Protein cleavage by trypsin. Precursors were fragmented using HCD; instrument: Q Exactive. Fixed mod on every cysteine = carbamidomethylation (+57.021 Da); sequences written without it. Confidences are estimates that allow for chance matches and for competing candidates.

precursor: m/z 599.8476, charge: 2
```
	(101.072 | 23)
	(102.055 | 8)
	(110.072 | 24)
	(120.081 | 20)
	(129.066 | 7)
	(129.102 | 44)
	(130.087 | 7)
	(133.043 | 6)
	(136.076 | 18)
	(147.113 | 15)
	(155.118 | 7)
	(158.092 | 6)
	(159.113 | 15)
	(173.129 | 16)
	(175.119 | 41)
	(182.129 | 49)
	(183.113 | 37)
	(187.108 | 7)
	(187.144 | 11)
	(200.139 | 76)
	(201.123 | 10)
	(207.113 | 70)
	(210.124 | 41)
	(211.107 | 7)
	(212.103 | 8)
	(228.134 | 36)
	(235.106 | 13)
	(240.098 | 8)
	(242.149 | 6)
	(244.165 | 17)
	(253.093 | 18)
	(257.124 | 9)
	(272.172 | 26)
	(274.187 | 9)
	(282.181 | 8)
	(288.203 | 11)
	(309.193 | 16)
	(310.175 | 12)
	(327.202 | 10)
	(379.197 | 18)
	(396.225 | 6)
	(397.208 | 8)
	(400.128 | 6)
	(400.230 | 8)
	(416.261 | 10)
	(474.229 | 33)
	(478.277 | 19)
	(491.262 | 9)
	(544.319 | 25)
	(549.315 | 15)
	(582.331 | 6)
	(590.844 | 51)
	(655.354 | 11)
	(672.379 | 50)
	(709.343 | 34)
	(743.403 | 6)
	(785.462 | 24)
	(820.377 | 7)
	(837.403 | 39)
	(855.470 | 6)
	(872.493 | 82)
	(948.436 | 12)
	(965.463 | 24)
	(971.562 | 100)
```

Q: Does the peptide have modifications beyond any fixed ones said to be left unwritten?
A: The answer is no.

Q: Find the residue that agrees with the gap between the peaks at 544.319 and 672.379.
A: That is a gap of 128.060, so it matches glutamine (Q) (residue mass 128.059).

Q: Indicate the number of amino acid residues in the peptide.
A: The peptide has 10 residues.

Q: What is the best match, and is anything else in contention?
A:
1. QVVSLQQQLR (prob. 0.99)

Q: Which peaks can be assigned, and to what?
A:
101.07  a1
158.09  y1-NH3
159.11  int. VS-CO
173.13  int. SL-CO
175.12  y1
183.11  int. SL-H2O
187.11  int. VS
200.14  a2
201.12  int. SL
210.12  b2-H2O
211.11  b2-NH3
228.13  b2
242.15  int. LQ
257.12  int. QQ
288.20  y2
309.19  b3-H2O
310.18  b3-NH3
327.20  b3
396.23  b4-H2O
397.21  b4-NH3
416.26  y3
544.32  y4
590.84  parent-H2O(2+)
655.35  y5-NH3
672.38  y5
785.46  y6
855.47  y7-NH3
872.49  y7
971.56  y8

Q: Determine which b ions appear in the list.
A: b2 and b3.

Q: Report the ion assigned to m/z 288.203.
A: Peak m/z 288.203 -> y2: the last 2 residues (LR), charge 1+.

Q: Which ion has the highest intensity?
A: m/z 971.562 corresponds to y8, i.e. the last 8 residues (VSLQQQLR), charge 1+.

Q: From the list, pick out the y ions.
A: y1, y2, y3, y4, y5, y6, y7 and y8.